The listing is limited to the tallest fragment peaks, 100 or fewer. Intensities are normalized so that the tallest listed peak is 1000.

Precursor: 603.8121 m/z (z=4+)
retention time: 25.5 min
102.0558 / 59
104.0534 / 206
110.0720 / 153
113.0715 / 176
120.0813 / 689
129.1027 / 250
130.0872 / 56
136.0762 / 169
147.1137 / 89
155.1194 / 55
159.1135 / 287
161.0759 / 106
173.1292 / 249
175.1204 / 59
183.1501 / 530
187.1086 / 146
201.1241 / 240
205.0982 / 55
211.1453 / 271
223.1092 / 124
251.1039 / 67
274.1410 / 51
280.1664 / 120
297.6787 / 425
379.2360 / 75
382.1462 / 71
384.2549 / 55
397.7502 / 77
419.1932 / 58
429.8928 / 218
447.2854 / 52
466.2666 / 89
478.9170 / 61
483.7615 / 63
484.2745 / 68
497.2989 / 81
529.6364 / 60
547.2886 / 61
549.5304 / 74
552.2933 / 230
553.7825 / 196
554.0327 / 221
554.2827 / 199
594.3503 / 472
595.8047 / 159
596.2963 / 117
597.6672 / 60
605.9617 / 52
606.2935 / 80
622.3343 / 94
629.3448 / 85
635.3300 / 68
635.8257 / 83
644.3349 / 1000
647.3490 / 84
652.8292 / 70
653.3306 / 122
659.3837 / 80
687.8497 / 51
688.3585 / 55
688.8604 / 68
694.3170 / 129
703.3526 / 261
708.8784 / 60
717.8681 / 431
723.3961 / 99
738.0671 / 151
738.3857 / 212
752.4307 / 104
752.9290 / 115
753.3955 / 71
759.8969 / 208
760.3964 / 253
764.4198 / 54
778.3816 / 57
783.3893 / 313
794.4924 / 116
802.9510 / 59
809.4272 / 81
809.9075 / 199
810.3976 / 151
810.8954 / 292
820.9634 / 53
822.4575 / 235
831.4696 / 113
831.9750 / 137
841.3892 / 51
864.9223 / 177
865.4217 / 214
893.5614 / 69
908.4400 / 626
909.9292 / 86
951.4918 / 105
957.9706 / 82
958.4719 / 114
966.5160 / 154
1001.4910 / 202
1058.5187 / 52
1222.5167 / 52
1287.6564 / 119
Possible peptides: {"LSPLSVSYMFPSHGSVEPGHRK": 0.99}
Modifications: none
Calculated monoisotopic mass: 2411.2056 Da
Precursor mass error: +5.7 ppm
Bonds covered: 16 of 21
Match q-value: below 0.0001
Protein: Nicotinate-nucleotide--dimethylbenzimidazole phosphoribosyltransferase (cobT, A0A8S0XBY8)
Species: Acididesulfobacillus acetoxydans
Measured neutral mass: 2411.219 Da
Annotation: 102.0558: immonium E, 104.0534: immonium M, 110.0720: immonium H, 120.0813: immonium F, 129.1027: y1-H2O, 130.0872: y1-NH3, 136.0762: immonium Y, 147.1137: y1, 159.1135: int SV-CO, 173.1292: a2, 183.1501: int PL-CO, 187.1086: int SV, 201.1241: b2, 211.1453: int PL, 223.1092: int SY-CO, 251.1039: int SY, 274.1410: int SVS, 280.1664: b3-H2O, 297.6787: y5++, 382.1462: int SYM, 429.8928: y12+++, 478.9170: y13+++, 483.7615: y9++, 497.2989: y4, 552.2933: y10++, 553.7825: y20++++, 554.0327: y20++++ isotope, 554.2827: y20++++ 2nd isotope, 594.3503: y5, 595.8047: y11++, 605.9617: y16+++, 606.2935: y16+++ isotope, 635.3300: y12-H2O++, 635.8257: y12-NH3++, 644.3349: y12++, 717.8681: y13++, 723.3961: y6, 783.3893: y14++, 822.4575: y7, 864.9223: y15++, 865.4217: y15++ isotope, 908.4400: y16++, 957.9706: y17++, 958.4719: b18++, 966.5160: y9, 1001.4910: y18++, 1287.6564: y12

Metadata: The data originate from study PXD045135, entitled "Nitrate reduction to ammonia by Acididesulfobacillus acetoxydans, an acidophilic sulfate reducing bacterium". The biological source of the sample is Acididesulfobacillus acetoxydans. Recorded for this sample: strain: DSM 29876; material: cells; medium: anoxic basal medium with glycerol and yeast extract; time: mid-exponential phase; treatment: nitrate as electron acceptor (20 mM nitrate). For digestion, trypsin was used. Setup: Orbitrap Exploris 480, HCD.